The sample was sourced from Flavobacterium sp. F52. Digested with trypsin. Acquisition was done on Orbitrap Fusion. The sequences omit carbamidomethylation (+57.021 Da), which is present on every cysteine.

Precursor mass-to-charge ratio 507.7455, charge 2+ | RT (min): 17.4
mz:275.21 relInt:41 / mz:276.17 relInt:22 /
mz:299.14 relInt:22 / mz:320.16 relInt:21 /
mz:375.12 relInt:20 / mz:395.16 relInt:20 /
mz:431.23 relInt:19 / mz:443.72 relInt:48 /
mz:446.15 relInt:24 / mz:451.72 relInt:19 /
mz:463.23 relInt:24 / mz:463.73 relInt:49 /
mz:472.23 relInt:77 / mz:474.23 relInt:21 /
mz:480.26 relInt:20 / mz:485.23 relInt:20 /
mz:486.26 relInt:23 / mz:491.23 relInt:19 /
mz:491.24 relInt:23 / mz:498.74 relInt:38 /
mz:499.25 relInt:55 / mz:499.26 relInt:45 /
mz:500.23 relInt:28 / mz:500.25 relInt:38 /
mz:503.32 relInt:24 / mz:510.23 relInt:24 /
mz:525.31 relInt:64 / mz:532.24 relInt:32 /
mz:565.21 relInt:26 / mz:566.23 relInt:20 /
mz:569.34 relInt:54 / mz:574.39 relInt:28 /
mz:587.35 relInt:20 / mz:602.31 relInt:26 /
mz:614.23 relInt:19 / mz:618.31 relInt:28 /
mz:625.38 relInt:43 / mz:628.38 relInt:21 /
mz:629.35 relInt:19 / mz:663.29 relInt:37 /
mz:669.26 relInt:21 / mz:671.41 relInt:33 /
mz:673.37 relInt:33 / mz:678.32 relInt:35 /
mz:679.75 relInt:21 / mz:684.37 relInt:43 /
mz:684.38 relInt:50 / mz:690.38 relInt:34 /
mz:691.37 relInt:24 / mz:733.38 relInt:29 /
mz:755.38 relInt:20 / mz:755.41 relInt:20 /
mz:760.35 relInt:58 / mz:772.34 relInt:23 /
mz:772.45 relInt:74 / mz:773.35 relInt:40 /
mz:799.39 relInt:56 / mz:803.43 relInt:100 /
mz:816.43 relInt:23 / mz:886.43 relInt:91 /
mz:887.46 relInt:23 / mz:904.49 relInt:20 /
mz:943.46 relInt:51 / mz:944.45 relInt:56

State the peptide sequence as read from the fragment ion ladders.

The neutral mass of the precursor (m/z 507.7455, 2+) is 1013.476 Da.

y series | from C-terminus | start H2O + H+ (19.018):
y2 275.21: +256.19 = tentatively K + K
y4 569.34: +294.13 = tentatively F + F
y5 684.37: +115.03 = D
y6 799.39: +115.02 = D
y7 886.43: +87.04 = S
y8 943.46: +57.03 = G
The whole peptide (MH+) lies 71.02 above the last y ion, matching A

From these steps alone: AGSDD[294.13 Da][256.19 Da].

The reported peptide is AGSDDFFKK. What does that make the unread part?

Gap 294.13 -> FF (294.137)
Gap 256.19 -> KK (256.190)
Whole peptide: calculated 1013.482 Da, measured 1013.476.

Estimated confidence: very high, 99%
Annotated peaks:
- y7, 886.43
- y8^2, 472.23
- y6, 799.39
- y4, 569.34
- y8, 943.46
- y7^2, 443.72
- y5, 684.37
- y2, 275.21
- precursor-18^2, 498.74
- y8-18^2, 463.23
- b5, 446.15